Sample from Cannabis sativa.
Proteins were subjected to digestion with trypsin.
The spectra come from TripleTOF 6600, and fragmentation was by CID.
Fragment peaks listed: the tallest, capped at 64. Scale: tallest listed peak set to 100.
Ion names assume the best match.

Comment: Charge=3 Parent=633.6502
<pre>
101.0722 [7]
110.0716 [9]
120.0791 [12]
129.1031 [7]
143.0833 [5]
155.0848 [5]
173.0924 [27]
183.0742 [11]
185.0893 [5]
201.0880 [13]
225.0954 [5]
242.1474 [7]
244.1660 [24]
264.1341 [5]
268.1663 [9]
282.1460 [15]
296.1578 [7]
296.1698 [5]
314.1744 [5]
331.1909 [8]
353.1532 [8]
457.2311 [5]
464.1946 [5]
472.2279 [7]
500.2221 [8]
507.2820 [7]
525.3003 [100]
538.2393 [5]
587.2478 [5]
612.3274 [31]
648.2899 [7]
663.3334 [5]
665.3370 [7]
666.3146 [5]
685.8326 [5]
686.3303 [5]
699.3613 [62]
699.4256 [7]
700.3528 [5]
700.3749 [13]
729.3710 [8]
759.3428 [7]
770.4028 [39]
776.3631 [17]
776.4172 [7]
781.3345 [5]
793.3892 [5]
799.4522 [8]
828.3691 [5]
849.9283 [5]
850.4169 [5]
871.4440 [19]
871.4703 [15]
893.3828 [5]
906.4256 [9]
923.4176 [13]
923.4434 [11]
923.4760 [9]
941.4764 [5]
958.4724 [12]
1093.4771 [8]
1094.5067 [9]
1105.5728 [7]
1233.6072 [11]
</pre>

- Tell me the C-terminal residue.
  Lysine, symbol K.

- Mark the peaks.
  imm. Q (101.0722), imm. H (110.0716), imm. F (120.0791), y1-H2O (129.1031), a2 (173.0924), b2-H2O (183.0742), b2 (201.0880), int SH (225.0954), int LQ (242.1474), y2 (244.1660), int SPP-H2O (264.1341), int SPP (282.1460), b3-H2O (296.1578), b3 (314.1744), int QSH (353.1532), int SHQF (500.2221), y5 (525.3003), y6 (612.3274), b6 (666.3146), y13^2 (685.8326), y13^2 13C (686.3303), y7 (699.3613), y8 (770.4028), b7-H2O (776.3631), y15^2 (793.3892), y16^2 (849.9283), y9 (871.4440), b8-H2O (923.4434), y10 (958.4724), y11 (1105.5728), y12 (1233.6072)

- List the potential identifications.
  EALQSHQFSTASSPPSPK (99%)

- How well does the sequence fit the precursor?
  Theory gives m/z 633.6463; the error is then +6.2 ppm.